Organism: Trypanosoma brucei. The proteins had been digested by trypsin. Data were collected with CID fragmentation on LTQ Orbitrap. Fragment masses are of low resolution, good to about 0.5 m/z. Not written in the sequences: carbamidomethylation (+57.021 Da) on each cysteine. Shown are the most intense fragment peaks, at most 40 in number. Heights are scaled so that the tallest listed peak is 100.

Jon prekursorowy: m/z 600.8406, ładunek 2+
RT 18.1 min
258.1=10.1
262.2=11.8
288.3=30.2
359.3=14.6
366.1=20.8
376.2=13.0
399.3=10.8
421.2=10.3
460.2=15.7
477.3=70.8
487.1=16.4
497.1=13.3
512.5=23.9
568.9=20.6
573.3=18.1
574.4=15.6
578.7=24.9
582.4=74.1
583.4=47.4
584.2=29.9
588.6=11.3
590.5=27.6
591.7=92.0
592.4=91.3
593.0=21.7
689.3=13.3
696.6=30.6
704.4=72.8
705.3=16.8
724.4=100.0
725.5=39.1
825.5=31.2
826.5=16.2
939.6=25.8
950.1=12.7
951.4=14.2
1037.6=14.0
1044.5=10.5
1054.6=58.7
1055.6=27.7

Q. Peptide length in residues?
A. The peptide is 10 residues long.

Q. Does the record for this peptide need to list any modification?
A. No, none to report.

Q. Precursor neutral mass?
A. Neutral mass = 2 × (m/z − 1.00728) = 1199.667 Da.

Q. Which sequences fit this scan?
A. RNQIVITNDK
ID confidence: 99%

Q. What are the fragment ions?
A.
y2: 262.2
y3-NH3: 359.3
y3: 376.2
b3: 399.3
y4-NH3: 460.2
y4: 477.3
b4: 512.5
y5-NH3: 573.3
y5: 590.5
precursor-H2O++: 591.7
y6: 689.3
b6: 724.4
b6 isotope: 725.5
b7: 825.5
b7 isotope: 826.5
b8: 939.6
b9-NH3: 1037.6
y9: 1044.5
b9: 1054.6
b9 isotope: 1055.6

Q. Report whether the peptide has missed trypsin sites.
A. 1, located after R1.

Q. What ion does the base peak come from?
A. m/z 724.4 is due to b6, that is, the first 6 residues (RNQIVI), charge 1+.